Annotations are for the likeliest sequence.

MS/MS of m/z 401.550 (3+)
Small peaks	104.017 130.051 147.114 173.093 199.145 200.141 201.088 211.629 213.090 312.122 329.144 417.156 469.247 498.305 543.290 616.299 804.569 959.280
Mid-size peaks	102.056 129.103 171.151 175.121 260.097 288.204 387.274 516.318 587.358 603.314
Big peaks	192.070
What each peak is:
imm E	102.056
y1	175.121
b2	200.141
y2	288.204
y3	387.274
b5-H2O	469.247
y4-H2O	498.305
y4	516.318
y5	587.358
b6	616.299
Call: AKGETEAEVIR
How sure: almost certain
Modifications: none
Molecular formula: C50H87N15O19
Calculated mass: 1201.6303 Da
Bond coverage: 6 of 10
Protein match: Flotillin-like protein FloT (floT, O32076)
Residues: 375-385
Organism: Bacillus subtilis
Precursor neutral mass: 1201.628 Da
Residues the ladder does not order: A1-K2, G3-E6

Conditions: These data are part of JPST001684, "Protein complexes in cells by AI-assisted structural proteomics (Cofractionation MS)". The sample was prepared from Bacillus subtilis subsp. subtilis str. 168. Recorded for this sample: strain: 168. Cleaved with trypsin. The peptides were measured on Q Exactive.